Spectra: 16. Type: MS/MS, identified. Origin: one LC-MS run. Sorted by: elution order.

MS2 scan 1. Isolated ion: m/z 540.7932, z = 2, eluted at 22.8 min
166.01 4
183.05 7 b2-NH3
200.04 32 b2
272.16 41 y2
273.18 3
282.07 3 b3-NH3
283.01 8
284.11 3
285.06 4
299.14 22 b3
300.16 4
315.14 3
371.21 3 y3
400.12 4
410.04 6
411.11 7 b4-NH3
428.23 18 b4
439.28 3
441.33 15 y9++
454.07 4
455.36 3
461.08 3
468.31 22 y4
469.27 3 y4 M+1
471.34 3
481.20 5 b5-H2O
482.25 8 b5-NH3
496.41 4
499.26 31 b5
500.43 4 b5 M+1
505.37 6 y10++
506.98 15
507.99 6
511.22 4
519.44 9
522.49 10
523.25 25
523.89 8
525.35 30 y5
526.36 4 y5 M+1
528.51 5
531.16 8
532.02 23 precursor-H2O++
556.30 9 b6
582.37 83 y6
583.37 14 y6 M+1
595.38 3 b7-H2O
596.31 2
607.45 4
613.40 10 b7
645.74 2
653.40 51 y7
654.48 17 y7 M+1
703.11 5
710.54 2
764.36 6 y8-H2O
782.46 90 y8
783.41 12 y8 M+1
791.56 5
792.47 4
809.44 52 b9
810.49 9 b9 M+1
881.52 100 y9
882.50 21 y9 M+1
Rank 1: AQVEAGGPVPR [secure, 99%]
Matched intensity: 81%
Bond coverage: 9 of 10

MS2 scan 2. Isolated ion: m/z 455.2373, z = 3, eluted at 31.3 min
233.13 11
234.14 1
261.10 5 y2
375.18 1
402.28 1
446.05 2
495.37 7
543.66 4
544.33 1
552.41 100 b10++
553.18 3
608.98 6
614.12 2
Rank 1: RKGMSEDVSINK [probable, 90%]
Matched intensity: 73%
Bond coverage: 1 of 11

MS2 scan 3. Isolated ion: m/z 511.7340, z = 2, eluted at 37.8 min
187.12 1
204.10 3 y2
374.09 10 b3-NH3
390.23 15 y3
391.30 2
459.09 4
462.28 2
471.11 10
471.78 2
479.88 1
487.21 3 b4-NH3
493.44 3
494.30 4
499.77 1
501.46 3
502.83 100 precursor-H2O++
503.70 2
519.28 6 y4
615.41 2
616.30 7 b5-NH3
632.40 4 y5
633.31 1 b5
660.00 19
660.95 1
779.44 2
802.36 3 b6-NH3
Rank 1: QDM[Oxidation]LEWGK [secure, 99%]
Matched intensity: 72%
Bond coverage: 4 of 7

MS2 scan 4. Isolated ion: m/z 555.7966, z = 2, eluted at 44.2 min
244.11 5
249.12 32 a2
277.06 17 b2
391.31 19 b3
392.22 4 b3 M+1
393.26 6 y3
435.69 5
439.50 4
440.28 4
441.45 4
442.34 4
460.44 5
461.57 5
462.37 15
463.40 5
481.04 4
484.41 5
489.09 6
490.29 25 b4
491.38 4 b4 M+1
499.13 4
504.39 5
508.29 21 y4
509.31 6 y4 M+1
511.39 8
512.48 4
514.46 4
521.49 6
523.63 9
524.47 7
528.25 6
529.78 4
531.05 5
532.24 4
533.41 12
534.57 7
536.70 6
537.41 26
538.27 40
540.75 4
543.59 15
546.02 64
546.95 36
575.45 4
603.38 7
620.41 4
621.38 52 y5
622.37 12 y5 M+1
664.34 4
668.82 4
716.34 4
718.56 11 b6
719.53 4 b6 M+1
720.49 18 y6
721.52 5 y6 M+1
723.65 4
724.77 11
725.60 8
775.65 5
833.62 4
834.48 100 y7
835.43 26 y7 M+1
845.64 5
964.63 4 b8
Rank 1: YINVIDVM[Oxidation]K [secure, 99%]
Matched intensity: 47%
Bond coverage: 6 of 8

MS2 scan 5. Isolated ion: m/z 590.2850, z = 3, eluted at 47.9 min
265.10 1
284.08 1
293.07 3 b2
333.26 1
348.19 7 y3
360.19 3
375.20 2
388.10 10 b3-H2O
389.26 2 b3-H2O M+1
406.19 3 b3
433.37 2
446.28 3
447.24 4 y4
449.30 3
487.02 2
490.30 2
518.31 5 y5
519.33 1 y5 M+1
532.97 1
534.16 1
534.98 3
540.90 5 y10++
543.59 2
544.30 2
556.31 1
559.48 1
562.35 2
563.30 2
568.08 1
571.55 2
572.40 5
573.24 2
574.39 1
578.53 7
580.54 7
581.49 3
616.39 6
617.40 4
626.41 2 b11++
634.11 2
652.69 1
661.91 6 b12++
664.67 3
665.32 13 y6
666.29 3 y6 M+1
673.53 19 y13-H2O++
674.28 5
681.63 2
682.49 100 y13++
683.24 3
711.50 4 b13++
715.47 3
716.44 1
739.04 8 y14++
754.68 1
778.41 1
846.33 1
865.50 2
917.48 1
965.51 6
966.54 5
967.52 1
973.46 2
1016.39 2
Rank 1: EYLPADTNSLM[Oxidation]AVSNK [secure, 99%]
Matched intensity: 62%
Bond coverage: 7 of 15

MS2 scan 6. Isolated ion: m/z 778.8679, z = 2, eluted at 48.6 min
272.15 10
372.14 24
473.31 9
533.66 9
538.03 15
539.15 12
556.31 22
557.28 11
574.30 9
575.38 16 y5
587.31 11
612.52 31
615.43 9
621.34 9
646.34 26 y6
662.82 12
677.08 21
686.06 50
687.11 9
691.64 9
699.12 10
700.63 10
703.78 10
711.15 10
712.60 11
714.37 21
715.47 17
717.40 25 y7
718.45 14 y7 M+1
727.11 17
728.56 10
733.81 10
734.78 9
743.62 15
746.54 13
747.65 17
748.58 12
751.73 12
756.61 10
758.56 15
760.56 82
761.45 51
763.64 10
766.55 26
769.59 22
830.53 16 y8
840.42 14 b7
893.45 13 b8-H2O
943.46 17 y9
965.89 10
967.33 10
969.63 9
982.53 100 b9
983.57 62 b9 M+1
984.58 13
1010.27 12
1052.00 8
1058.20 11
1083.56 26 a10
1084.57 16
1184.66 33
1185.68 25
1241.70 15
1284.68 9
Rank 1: SSEM[Oxidation]YLIAAEAEAR [probable, 90%]
Matched intensity: 27%
Bond coverage: 5 of 13

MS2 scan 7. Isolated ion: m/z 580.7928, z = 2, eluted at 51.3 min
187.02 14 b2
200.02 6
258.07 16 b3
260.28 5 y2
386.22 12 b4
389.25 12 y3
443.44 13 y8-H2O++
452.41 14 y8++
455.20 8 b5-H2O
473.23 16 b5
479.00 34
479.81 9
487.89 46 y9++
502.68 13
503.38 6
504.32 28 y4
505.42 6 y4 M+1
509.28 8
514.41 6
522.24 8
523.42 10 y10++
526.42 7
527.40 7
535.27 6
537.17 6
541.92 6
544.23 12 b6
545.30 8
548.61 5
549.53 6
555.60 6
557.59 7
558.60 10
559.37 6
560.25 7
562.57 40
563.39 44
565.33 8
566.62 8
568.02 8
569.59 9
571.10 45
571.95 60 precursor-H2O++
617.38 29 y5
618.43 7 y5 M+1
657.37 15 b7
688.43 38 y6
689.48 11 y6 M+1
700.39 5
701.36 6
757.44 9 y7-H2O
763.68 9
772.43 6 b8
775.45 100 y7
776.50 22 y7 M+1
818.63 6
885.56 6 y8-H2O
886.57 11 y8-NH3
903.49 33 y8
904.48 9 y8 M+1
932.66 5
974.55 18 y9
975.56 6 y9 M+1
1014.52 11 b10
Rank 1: DAAQSALDELK [secure, 99%]
Matched intensity: 62%
Bond coverage: 10 of 10

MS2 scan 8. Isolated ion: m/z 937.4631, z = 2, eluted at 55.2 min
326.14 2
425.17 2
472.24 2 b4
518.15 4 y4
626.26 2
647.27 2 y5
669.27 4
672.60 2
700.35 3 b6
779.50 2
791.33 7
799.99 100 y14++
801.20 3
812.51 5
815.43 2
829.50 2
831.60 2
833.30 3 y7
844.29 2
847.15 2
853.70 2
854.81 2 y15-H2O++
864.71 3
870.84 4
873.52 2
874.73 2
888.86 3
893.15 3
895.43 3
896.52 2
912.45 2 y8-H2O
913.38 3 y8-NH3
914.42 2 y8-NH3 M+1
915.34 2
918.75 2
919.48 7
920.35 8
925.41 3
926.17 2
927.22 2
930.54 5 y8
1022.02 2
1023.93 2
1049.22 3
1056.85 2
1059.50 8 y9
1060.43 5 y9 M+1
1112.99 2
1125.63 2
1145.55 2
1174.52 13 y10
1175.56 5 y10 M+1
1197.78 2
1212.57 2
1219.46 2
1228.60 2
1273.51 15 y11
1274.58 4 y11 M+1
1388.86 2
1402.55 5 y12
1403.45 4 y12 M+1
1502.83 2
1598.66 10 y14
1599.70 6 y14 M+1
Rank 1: FQPVEVDEPSVEETIR [secure, 99%]
Matched intensity: 64%
Bond coverage: 9 of 15

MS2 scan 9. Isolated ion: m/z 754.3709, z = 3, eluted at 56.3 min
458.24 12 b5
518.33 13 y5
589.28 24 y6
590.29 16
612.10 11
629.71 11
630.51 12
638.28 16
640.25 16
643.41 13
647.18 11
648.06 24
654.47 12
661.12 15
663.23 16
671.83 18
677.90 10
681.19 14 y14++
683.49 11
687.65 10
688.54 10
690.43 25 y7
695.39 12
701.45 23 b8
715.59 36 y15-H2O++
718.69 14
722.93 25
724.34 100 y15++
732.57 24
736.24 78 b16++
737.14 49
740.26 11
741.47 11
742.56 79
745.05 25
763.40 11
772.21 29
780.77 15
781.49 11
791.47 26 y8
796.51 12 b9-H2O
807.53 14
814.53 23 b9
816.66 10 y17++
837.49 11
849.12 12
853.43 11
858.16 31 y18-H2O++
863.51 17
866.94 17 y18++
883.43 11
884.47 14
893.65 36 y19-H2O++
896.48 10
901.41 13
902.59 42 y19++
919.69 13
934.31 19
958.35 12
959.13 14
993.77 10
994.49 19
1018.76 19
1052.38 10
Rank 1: AATDVATAISNAANAQTTADGAQK [probable, 90%]
Matched intensity: 40%
Bond coverage: 10 of 23

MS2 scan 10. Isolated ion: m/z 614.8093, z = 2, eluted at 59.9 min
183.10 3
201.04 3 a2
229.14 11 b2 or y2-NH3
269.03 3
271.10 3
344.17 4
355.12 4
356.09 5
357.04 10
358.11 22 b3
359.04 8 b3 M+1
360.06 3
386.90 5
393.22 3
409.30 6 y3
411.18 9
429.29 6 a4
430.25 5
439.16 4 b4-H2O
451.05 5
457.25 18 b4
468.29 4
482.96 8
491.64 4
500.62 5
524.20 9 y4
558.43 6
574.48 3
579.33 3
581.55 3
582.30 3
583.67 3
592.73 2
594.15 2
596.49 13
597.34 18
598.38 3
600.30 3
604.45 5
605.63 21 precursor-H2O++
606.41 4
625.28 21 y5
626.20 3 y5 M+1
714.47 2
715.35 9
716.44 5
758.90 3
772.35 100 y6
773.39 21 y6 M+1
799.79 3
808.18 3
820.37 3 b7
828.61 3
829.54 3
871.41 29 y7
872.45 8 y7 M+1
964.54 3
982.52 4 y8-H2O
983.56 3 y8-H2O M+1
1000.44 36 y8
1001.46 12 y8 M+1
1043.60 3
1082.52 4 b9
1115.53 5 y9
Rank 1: LDEVFTDYVK [secure, 99%]
Matched intensity: 66%
Bond coverage: 8 of 9

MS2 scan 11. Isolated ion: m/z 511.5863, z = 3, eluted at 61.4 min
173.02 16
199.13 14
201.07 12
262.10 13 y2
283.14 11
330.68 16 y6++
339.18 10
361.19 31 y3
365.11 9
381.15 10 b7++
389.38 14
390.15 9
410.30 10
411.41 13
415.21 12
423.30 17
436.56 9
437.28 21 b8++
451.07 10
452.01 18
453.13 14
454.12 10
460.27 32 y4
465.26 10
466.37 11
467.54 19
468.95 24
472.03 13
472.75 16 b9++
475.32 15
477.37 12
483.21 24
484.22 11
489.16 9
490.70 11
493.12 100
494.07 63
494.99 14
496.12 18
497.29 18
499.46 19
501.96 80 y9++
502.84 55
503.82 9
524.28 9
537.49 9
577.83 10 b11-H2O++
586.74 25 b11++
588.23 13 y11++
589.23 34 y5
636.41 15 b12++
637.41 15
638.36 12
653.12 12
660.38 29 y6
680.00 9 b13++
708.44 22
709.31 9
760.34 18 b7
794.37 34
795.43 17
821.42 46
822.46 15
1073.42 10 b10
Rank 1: EEVTADDIAEVVSR [secure, 99%]
Matched intensity: 31%
Bond coverage: 9 of 13

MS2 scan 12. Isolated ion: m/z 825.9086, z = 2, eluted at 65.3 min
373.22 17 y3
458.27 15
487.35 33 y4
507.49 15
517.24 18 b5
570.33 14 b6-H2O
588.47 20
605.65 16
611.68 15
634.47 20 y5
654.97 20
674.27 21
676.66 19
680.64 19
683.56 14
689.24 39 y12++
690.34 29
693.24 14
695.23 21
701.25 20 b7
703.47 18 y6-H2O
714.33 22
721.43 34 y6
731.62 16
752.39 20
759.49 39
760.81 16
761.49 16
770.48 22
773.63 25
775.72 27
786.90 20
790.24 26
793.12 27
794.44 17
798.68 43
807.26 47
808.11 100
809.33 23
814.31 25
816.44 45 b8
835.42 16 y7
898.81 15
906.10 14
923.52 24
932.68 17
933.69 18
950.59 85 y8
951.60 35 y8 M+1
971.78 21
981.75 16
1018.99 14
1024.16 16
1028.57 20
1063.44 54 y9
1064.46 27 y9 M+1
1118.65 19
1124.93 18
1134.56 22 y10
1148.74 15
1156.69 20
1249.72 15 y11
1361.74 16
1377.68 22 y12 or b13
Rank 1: SSVQDAIDNSFNVVR [secure, 99%]
Matched intensity: 34%
Bond coverage: 10 of 14

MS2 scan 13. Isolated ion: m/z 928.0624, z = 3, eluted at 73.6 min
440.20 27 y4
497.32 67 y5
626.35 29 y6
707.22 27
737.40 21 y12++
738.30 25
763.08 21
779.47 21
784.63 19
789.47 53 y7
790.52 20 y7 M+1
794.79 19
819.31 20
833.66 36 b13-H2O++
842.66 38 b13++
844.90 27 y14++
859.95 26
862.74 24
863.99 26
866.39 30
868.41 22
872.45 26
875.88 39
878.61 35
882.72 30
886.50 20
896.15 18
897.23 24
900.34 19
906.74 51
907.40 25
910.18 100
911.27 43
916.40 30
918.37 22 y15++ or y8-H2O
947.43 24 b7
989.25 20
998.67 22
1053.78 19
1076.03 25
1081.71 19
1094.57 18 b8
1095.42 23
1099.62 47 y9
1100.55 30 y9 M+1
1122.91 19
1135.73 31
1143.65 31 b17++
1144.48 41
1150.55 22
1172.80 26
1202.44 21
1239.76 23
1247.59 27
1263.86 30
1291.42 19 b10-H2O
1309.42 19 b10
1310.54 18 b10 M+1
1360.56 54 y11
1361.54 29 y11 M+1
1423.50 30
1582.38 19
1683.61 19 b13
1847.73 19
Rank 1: QEYM[Oxidation]TDYFSQINFYM[Oxidation]YEGPAPR [probable, 90%]
Matched intensity: 35%
Bond coverage: 9 of 21

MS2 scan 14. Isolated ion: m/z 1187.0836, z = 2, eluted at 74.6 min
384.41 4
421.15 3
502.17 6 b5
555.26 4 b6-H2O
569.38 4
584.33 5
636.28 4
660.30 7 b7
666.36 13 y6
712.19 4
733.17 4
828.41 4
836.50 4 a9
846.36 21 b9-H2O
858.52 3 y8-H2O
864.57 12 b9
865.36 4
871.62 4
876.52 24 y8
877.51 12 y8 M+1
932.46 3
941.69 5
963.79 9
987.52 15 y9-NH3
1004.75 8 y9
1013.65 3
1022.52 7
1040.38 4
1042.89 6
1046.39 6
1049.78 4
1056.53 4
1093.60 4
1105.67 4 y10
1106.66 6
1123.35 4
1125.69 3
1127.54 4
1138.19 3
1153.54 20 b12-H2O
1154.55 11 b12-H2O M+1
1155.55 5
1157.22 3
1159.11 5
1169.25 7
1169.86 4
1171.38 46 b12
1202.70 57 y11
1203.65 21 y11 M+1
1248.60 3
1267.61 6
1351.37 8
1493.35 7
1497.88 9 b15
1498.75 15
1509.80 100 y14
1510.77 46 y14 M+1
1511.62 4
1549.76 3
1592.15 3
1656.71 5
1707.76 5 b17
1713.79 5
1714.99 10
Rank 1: LDSADASGFPPIPTQPIGFEDAK [probable, 90%]
Matched intensity: 68%
Bond coverage: 8 of 22

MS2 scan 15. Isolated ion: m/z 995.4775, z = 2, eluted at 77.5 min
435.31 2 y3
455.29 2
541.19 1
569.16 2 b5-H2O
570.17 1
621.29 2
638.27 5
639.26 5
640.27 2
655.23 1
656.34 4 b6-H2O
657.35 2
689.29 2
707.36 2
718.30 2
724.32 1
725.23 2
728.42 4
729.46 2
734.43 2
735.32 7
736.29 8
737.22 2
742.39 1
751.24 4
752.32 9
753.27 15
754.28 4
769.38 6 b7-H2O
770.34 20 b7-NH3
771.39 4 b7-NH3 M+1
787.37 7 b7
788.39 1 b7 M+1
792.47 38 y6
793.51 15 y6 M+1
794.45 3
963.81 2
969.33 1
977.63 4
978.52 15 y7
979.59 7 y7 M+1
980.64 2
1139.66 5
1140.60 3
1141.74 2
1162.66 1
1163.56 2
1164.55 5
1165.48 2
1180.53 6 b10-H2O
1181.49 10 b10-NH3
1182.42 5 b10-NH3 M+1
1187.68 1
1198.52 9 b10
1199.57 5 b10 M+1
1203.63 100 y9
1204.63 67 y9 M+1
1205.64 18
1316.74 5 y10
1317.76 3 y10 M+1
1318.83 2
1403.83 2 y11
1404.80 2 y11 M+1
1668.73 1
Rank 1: ENNDNSLPQWPM[Oxidation]IIFR [probable, 90%]
Matched intensity: 70%
Bond coverage: 6 of 15

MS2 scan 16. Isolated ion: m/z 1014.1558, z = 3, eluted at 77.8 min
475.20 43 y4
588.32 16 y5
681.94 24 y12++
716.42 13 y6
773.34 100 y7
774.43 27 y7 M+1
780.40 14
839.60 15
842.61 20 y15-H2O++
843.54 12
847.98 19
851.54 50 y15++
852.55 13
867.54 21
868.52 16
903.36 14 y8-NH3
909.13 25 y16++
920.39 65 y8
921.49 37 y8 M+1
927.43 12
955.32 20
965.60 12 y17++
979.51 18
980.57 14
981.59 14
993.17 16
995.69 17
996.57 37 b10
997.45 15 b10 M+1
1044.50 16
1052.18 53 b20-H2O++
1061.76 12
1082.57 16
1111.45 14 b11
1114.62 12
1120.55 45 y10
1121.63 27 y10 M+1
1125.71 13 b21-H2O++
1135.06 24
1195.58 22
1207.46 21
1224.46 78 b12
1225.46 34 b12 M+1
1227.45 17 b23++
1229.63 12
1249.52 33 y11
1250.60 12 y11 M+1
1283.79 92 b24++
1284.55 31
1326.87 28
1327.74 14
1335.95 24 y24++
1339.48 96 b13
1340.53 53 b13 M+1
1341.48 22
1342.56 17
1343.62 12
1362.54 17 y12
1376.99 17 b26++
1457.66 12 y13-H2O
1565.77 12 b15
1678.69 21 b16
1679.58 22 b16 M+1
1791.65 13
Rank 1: GANQPASQELDLDPEILETVM[Oxidation]GQLDANR [secure, 99%]
Matched intensity: 71%
Bond coverage: 15 of 27

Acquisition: The proteins underwent trypsin digestion. Instrument: LTQ Orbitrap Velos, CID. The fragment scans are low resolution (about ±0.5 m/z).